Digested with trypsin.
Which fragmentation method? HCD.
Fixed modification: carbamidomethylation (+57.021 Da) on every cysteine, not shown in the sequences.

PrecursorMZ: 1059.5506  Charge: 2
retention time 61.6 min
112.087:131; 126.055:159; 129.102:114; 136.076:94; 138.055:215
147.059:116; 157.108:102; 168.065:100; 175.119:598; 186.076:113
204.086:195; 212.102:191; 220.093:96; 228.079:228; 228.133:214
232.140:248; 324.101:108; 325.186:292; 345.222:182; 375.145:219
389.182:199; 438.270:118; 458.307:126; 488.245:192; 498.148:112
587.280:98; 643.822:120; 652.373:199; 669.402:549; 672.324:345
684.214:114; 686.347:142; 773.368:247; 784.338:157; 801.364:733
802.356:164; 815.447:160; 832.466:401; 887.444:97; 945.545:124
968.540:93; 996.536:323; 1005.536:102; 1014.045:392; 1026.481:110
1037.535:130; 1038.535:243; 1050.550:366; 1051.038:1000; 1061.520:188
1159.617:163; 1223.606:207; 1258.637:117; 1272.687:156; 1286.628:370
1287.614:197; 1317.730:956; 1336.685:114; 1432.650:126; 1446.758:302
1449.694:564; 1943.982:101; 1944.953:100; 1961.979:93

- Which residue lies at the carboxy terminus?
  That is arginine (R).

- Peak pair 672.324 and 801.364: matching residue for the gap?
  The gap comes to 129.040. The residue that fits is glutamate (E), residue mass 129.043.

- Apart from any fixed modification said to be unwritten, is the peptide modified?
  Modifications to report: none.

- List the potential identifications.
  AGVAGCREPQFIYPNIIGR (prob. 99%)

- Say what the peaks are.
  112.09 [Imm-R-NH3], 136.08 [Imm-Y], 157.11 [y1-H2O], 175.12 [y1], 212.10 [int(PN)], 228.13 [b3], 232.14 [y2], 325.19 [int(PNI)], 345.22 [y3], 438.27 [int(PNII)], 458.31 [y4], 587.28 [b11^2], 643.82 [b12^2], 652.37 [y6-NH3], 669.40 [y6], 672.32 [b7], 773.37 [a8], 784.34 [b8-NH3], 801.36 [b8], 815.45 [y7-NH3], 832.47 [y7], 887.44 [b16^2], 945.55 [y8], 1026.48 [b10], 1050.55 [parent-H2O^2], 1051.04 [parent-NH3^2], 1258.64 [a12], 1286.63 [b12], 1317.73 [y11], 1432.65 [b13-NH3], 1446.76 [y12], 1449.69 [b13], 1943.98 [b18]

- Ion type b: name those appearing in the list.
  b3, b7, b8, b10, b11, b12, b13, b16 and b18.

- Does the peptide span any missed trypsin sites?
  1 missed: after R7.

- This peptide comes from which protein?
  Actin-related protein T3 (ACTRT3, Q9BYD9), residues 19 to 37.